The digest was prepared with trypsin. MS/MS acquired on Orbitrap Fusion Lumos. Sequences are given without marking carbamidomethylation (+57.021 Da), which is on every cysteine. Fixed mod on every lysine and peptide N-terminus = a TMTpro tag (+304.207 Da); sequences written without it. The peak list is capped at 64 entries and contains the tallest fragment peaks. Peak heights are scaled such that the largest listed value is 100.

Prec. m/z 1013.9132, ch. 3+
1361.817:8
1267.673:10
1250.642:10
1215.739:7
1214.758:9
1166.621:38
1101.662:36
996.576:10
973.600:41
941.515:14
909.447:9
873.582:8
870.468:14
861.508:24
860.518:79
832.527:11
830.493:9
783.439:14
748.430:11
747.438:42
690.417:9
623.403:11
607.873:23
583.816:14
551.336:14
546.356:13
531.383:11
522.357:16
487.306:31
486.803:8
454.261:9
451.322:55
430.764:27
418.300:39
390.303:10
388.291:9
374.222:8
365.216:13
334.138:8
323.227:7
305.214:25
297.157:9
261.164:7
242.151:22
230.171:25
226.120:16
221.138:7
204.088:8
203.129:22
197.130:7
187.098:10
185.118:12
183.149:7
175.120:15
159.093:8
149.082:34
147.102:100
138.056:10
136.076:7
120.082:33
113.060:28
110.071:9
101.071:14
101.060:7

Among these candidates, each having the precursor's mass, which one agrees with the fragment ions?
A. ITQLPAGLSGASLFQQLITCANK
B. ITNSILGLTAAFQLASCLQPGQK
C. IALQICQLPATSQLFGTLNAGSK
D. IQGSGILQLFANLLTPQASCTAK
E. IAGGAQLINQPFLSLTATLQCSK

IQGSGILQLFANLLTPQASCTAK, listed as D. Series b and y, matched ions: 2 for A, 3 for B, 2 for C, 18 for D and 3 for E.

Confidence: almost certain
Assigned peaks:
101.07	Q immonium
120.08	F immonium
226.12	internal-PQ
242.15	internal-LQ
297.16	internal-PQA
305.21	intact tag
390.30	a1
418.30	b1
451.32	y1
522.36	y2
546.36	b2
583.82	y8^2+
623.40	y3
690.42	b4
747.44	b5
783.44	y4
832.53	a6
860.52	b6
870.47	y5
941.52	y6
973.60	b7
1101.66	b8
1166.62	y8
1214.76	b9
1250.64	y9-NH3
1267.67	y9
1361.82	b10